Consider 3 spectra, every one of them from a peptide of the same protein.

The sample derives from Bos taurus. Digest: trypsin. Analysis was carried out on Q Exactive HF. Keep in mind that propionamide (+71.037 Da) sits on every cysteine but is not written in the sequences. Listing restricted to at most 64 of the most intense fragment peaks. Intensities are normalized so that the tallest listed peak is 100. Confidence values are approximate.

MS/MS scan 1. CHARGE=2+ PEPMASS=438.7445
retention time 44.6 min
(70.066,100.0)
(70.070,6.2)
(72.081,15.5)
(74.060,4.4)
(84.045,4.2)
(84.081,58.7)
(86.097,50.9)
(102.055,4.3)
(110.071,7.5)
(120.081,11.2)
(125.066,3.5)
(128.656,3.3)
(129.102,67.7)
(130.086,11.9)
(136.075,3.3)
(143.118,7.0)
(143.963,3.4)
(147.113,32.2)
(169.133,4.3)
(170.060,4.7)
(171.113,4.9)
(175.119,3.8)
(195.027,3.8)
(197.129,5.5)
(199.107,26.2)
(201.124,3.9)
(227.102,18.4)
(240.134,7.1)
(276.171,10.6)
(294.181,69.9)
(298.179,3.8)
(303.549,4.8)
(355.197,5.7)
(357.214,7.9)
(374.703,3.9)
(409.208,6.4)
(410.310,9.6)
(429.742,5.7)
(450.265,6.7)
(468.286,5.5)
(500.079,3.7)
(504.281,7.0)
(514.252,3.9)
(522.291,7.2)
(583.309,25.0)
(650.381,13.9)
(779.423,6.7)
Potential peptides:
* PEKLDFK (99%)
Peak annotations:
(70.066,100.0) "immonium P"
(70.070,6.2) "none"
(72.081,15.5) "none"
(74.060,4.4) "none"
(84.045,4.2) "immonium E-H2O"
(84.081,58.7) "immonium K-NH3"
(86.097,50.9) "immonium L/I"
(102.055,4.3) "immonium E"
(110.071,7.5) "none"
(120.081,11.2) "immonium F"
(125.066,3.5) "none"
(128.656,3.3) "none"
(129.102,67.7) "y1-H2O+"
(130.086,11.9) "y1-NH3+"
(136.075,3.3) "none"
(143.118,7.0) "none"
(143.963,3.4) "none"
(147.113,32.2) "y1+"
(169.133,4.3) "none"
(170.060,4.7) "none"
(171.113,4.9) "none"
(175.119,3.8) "none"
(195.027,3.8) "none"
(197.129,5.5) "none"
(199.107,26.2) "a2+"
(201.124,3.9) "none"
(227.102,18.4) "b2+"
(240.134,7.1) "none"
(276.171,10.6) "y2-H2O+"
(294.181,69.9) "y2+"
(298.179,3.8) "none"
(303.549,4.8) "none"
(355.197,5.7) "b3+"
(357.214,7.9) "internal KLD"
(374.703,3.9) "none"
(409.208,6.4) "y3+"
(410.310,9.6) "none"
(429.742,5.7) "precursor-H2O++"
(450.265,6.7) "none"
(468.286,5.5) "b4+"
(500.079,3.7) "none"
(504.281,7.0) "y4-H2O+"
(514.252,3.9) "none"
(522.291,7.2) "y4+"
(583.309,25.0) "b5+"
(650.381,13.9) "y5+"
(779.423,6.7) "y6+"

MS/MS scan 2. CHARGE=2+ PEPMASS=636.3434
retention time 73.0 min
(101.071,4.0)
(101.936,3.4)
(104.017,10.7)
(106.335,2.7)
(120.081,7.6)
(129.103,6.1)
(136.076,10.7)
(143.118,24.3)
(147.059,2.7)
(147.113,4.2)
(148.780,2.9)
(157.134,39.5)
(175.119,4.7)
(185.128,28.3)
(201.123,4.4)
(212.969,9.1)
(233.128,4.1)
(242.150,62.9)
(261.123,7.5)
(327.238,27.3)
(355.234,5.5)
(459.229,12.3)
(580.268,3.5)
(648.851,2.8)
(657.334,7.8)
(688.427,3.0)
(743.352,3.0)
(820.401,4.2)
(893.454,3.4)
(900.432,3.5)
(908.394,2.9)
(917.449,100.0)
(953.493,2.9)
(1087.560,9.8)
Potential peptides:
* AIGIPYFTAYR (99%)
Peak annotations:
(101.071,4.0) "none"
(101.936,3.4) "none"
(104.017,10.7) "none"
(106.335,2.7) "none"
(120.081,7.6) "immonium F"
(129.103,6.1) "none"
(136.076,10.7) "immonium Y"
(143.118,24.3) "none"
(147.059,2.7) "none"
(147.113,4.2) "none"
(148.780,2.9) "none"
(157.134,39.5) "a2+"
(175.119,4.7) "y1+"
(185.128,28.3) "b2+"
(201.123,4.4) "none"
(212.969,9.1) "none"
(233.128,4.1) "internal PY-CO"
(242.150,62.9) "b3+"
(261.123,7.5) "internal PY"
(327.238,27.3) "a4+"
(355.234,5.5) "b4+"
(459.229,12.3) "y7++"
(580.268,3.5) "none"
(648.851,2.8) "none"
(657.334,7.8) "y5+"
(688.427,3.0) "none"
(743.352,3.0) "none"
(820.401,4.2) "y6+"
(893.454,3.4) "none"
(900.432,3.5) "y7-NH3+"
(908.394,2.9) "none"
(917.449,100.0) "y7+"
(953.493,2.9) "none"
(1087.560,9.8) "y9+"

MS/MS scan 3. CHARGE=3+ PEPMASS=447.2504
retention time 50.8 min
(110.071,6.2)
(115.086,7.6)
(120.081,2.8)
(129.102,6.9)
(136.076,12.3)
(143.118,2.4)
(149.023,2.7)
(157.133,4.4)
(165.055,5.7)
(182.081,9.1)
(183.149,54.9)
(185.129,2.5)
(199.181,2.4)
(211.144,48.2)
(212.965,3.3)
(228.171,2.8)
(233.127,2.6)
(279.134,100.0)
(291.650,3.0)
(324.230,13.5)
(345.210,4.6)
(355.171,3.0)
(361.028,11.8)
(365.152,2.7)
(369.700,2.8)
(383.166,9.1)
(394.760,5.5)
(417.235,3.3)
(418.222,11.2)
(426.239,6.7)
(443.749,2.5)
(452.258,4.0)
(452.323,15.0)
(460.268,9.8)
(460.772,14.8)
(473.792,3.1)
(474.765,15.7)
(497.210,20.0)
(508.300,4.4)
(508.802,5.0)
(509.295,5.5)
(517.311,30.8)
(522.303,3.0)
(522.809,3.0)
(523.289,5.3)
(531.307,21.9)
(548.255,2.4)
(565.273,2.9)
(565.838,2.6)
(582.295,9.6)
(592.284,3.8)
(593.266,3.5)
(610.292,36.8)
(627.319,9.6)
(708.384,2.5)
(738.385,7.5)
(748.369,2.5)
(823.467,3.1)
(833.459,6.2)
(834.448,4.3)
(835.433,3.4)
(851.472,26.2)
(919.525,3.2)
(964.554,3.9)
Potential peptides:
* SGTHNIKPLLPY (99%)
Peak annotations:
(110.071,6.2) "immonium H"
(115.086,7.6) "none"
(120.081,2.8) "none"
(129.102,6.9) "none"
(136.076,12.3) "immonium Y"
(143.118,2.4) "none"
(149.023,2.7) "none"
(157.133,4.4) "none"
(165.055,5.7) "none"
(182.081,9.1) "y1+"
(183.149,54.9) "internal PL-CO"
(185.129,2.5) "none"
(199.181,2.4) "none"
(211.144,48.2) "internal PL"
(212.965,3.3) "none"
(228.171,2.8) "none"
(233.127,2.6) "none"
(279.134,100.0) "y2+"
(291.650,3.0) "none"
(324.230,13.5) "internal PLL"
(345.210,4.6) "none"
(355.171,3.0) "a4+"
(361.028,11.8) "none"
(365.152,2.7) "b4-H2O+"
(369.700,2.8) "b7++"
(383.166,9.1) "b4+"
(394.760,5.5) "none"
(417.235,3.3) "none"
(418.222,11.2) "b8++"
(426.239,6.7) "none"
(443.749,2.5) "none"
(452.258,4.0) "none"
(452.323,15.0) "internal IKPL"
(460.268,9.8) "none"
(460.772,14.8) "none"
(473.792,3.1) "none"
(474.765,15.7) "b9++"
(497.210,20.0) "b5+"
(508.300,4.4) "none"
(508.802,5.0) "none"
(509.295,5.5) "none"
(517.311,30.8) "none"
(522.303,3.0) "b10-H2O++"
(522.809,3.0) "b10-H2O++ iso1"
(523.289,5.3) "none"
(531.307,21.9) "b10++"
(548.255,2.4) "none"
(565.273,2.9) "none"
(565.838,2.6) "none"
(582.295,9.6) "a6+"
(592.284,3.8) "b6-H2O+"
(593.266,3.5) "b6-NH3+"
(610.292,36.8) "b6+"
(627.319,9.6) "none"
(708.384,2.5) "none"
(738.385,7.5) "b7+"
(748.369,2.5) "none"
(823.467,3.1) "none"
(833.459,6.2) "none"
(834.448,4.3) "none"
(835.433,3.4) "b8+"
(851.472,26.2) "none"
(919.525,3.2) "none"
(964.554,3.9) "none"

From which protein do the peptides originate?
Zeta-crystallin (CRYZ, O97764).

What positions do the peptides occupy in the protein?
SGTHNIKPLLPY (56-67), PEKLDFK (118-124), AIGIPYFTAYR (128-138).

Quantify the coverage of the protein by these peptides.
Covered: 30 of 330 residues = 9%.